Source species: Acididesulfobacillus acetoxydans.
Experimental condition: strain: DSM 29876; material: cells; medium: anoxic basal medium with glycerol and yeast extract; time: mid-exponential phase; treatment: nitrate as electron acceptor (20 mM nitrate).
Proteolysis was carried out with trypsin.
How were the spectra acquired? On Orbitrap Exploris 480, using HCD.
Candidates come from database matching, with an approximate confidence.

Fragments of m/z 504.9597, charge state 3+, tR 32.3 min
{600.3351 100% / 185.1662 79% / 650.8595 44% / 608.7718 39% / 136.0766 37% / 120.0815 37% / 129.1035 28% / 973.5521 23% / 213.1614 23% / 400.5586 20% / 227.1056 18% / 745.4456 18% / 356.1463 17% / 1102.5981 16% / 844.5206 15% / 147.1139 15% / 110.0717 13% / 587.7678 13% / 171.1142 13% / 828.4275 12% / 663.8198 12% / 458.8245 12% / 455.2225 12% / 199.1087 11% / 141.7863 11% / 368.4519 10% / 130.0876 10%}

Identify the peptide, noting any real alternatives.
1) VLTPEEVVEKLEK, 99%

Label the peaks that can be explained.
y(1) 147.1139; y(6) 745.4456; y(7) 844.5206; y(8) 973.5521; y(9) 1102.5981; y(10)(2+) 600.3351; y(10)(3+) 400.5586; y(11)(2+) 650.8595; b(2) 213.1614; y(1)-H2O 129.1035; y(1)-NH3 130.0876; a(2) 185.1662; int TP-CO 171.1142; int TP 199.1087; int PE 227.1056; int PEE 356.1463